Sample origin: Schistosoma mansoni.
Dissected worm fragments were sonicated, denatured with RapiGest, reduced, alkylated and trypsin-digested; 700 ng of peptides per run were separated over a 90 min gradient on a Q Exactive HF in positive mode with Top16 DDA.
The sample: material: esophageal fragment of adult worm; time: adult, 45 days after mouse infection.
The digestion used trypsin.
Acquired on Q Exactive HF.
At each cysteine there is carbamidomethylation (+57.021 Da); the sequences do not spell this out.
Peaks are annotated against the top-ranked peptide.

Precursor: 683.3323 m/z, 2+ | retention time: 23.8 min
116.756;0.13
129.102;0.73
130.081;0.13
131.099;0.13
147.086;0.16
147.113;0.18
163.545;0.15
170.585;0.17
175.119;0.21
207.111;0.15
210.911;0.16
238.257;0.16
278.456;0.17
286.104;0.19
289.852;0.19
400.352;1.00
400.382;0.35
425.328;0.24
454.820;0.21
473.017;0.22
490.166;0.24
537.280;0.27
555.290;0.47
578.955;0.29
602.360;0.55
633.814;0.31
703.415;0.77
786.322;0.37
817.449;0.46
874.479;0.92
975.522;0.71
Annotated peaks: 175.119 y1 +R, 602.360 y6, 703.415 y7 +T, 817.449 y8 +N, 874.479 y9 +G, 975.522 y10 +T, 286.104 b3-H2O
Leading candidate: ESSSTGNTASAVVR - strong, 90%
Modified residues: none
Theoretical neutral mass: 1364.6532 Da
Precursor error: -2.3 ppm
Explained intensity: 37%
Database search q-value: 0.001
Observed mass: 1364.650 Da
Order not shown by the fragments: E1-S4, A9-V13